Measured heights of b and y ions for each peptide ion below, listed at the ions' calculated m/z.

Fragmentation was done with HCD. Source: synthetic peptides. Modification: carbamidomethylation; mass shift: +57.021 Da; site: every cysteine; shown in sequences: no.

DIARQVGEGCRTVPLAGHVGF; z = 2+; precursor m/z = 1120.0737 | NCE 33
166.086 10 y1
223.108 9 y2
229.118 75 b2
300.155 29 b3
456.257 93 b4
459.235 56 y4
516.257 43 y5
584.315 26 b5
587.294 33 y6
621.804 13 b11++
672.328 9 b12++
683.383 27 b6
685.854 6 y13++
700.378 9 y7
721.862 6 b13++
740.405 14 b7
770.388 7 b14++
797.430 88 y8
826.930 7 b15++
862.449 13 b16++
869.448 62 b8
890.960 14 b17++
896.499 8 y9
926.469 10 b9
959.489 23 b18++
970.500 12 y18++
1006.018 6 y19++
1009.023 8 b19++
1037.534 11 b20++
1062.560 100 y20++
1086.500 8 b10

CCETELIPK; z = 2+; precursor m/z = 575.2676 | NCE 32
147.113 13 y1
244.166 100 y2
321.069 14 b2
357.250 6 y3
450.111 9 b3
470.334 3 y4
551.159 4 b4
599.376 3 y5
680.201 11 b5
700.424 7 y6
793.286 10 b6
829.467 10 y7
906.370 1 b7
989.497 4 y8

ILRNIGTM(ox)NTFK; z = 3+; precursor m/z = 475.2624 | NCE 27
147.113 18 y1
227.175 8 b2
249.163 4 b4++
294.181 14 y2
305.705 5 b5++
328.657 3 y5++
334.216 3 b6++
379.181 8 y6++
383.277 7 b3
395.229 7 y3
497.319 32 b4
509.272 18 y4
565.803 5 b10++
599.306 59 y10++
610.404 13 b5
655.848 100 y11++
667.425 18 b6
757.355 29 y6
768.473 4 b7
814.376 26 y7

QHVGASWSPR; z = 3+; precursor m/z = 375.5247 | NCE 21
136.589 3 y2++
175.119 8 y1
180.106 6 y3++
266.125 4 b2
272.172 35 y2
273.145 8 y4++
290.646 2 b6++
316.661 6 y5++
359.204 100 y3
365.193 5 b3
383.685 3 b7++
422.215 5 b4
493.252 21 b5
545.283 37 y4
580.284 23 b6
632.315 8 y5
766.363 3 b7

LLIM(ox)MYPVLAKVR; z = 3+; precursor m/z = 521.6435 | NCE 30
175.119 8 y1
227.175 61 b2
237.163 4 y4++
274.187 5 y2
293.705 8 y5++
340.259 7 b3
391.766 41 y7++
402.282 13 y3
473.319 45 y4
487.295 7 b4
538.818 26 y9++
586.404 44 y5
612.336 75 y10++
618.335 7 b5
668.878 49 y11++
685.472 10 y6
725.420 8 y12++
781.399 13 b6
782.525 100 y7
945.588 17 y8
977.520 3 b8
1076.629 19 y9
1223.664 1 y10

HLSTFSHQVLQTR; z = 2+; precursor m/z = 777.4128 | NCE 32
175.119 9 y1
251.150 93 b2
276.167 5 y2
338.182 10 b3
404.225 8 y3
439.230 5 b4
441.251 4 y7++
484.767 4 y8++
517.309 13 y4
558.301 6 y9++
586.298 3 b5
608.825 5 y10++
616.378 11 y5
639.833 2 b11++
652.341 27 y11++
673.330 4 b6
708.883 20 y12++
744.436 16 y6
810.389 3 b7
881.495 19 y7
938.448 4 b8
968.527 26 y8
1037.516 5 b9
1115.596 17 y9
1150.600 2 b10
1216.643 21 y10
1303.675 100 y11
1416.759 16 y12

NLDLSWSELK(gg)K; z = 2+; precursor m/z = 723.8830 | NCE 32
147.113 15 y1
228.134 88 b2
343.161 61 b3
389.251 42 y2
456.245 9 b4
496.264 4 y7++
502.335 22 y3
543.277 5 b5
631.377 17 y4
666.862 4 y10++
718.409 55 y5
904.489 56 y6
991.521 100 y7
1104.605 40 y8
1219.632 81 y9

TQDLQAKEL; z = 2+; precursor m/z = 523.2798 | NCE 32
132.102 29 y1
230.114 100 b2
261.145 8 y2
345.140 74 b3
389.239 56 y3
457.733 7 b8++
458.225 11 b4
460.277 53 y4
586.283 5 b5
588.335 28 y5
657.320 12 b6
701.419 28 y6
785.415 5 b7
816.446 88 y7
914.458 12 b8
944.505 5 y8

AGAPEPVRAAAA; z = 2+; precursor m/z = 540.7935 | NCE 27
129.066 4 b2
161.092 6 y2
200.103 7 b3
297.156 2 b4
328.198 4 y7++
425.233 2 b9++
426.198 5 b5
441.246 100 y9++
459.267 2 y5
460.751 6 b10++
476.764 10 y10++
496.270 6 b11++
622.320 1 b7
655.389 39 y7
784.431 5 y8
881.484 15 y9
920.495 5 b10

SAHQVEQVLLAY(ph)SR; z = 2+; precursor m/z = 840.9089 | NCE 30
175.119 14 y1
262.151 10 y2
296.135 63 b3
424.194 60 b4
505.181 21 y3
523.262 43 b5
576.218 43 y4
652.305 21 b6
689.302 41 y5
761.874 100 y12++
780.363 18 b7
802.386 56 y6
879.432 27 b8
901.454 35 y7
992.516 18 b9
1029.513 5 y8
1105.600 5 b10
1158.555 59 y9
1176.637 3 b11
1257.624 89 y10
1385.682 11 y11

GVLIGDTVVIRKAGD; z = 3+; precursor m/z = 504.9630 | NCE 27
157.097 11 b2
270.181 19 b3
383.265 2 b4
429.264 2 y8++
479.788 9 y9++
537.301 5 y10++
546.299 3 y5
565.812 100 y11++
622.354 63 y12++
659.383 4 y6
678.896 44 y13++
758.452 7 y7
857.520 2 y8
958.568 1 y9
1130.616 3 y11

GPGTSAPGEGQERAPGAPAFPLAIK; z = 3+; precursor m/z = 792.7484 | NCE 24
147.113 3 y1
155.081 7 b2
212.103 6 b3
260.197 3 y2
313.151 18 b4
331.234 2 y3
400.183 7 b5
428.768 2 y8++
471.220 27 b6
648.302 5 b14++
654.893 1 y13++
754.337 2 b9
760.858 6 b17++
811.954 9 y16++
844.903 2 b19++
856.529 6 y8
876.476 1 y17++
904.986 5 y18++
918.437 5 b20++
953.513 100 y19++
989.031 19 y20++
1032.547 25 y21++
1059.024 2 b23++
1081.641 3 y11
1083.071 3 y22++
1111.582 8 y23++

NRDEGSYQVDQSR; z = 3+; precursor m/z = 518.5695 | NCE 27
175.119 2 y1
253.122 1 y4++
262.151 6 y2
271.151 2 b2
302.656 6 y5++
330.141 4 b6++
366.685 5 y6++
386.178 2 b3
390.210 21 y3
411.672 9 b7++
448.217 4 y7++
475.702 11 b8++
505.237 85 y4
515.221 6 b4
525.236 4 b9++
572.242 13 b5
604.305 100 y5
659.274 78 b6
690.295 1 b12++
732.363 37 y6
822.338 37 b7
895.427 2 y7
950.396 32 b8

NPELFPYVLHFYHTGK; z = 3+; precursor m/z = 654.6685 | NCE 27
147.113 3 y1
204.134 5 y2
212.103 18 b2
305.182 7 y3
341.146 13 b3
442.241 4 y4
445.219 8 y7++
454.230 7 b4
501.761 2 y8++
551.296 3 y9++
601.298 3 b5
605.304 6 y5
632.827 4 y10++
681.354 100 y11++
752.373 11 y6
754.888 49 y12++
811.430 27 y13++
861.414 1 b7
875.951 15 y14++
889.432 13 y7
924.478 2 y15++
960.483 2 b8
1002.516 9 y8
1101.584 3 y9
1361.700 4 y11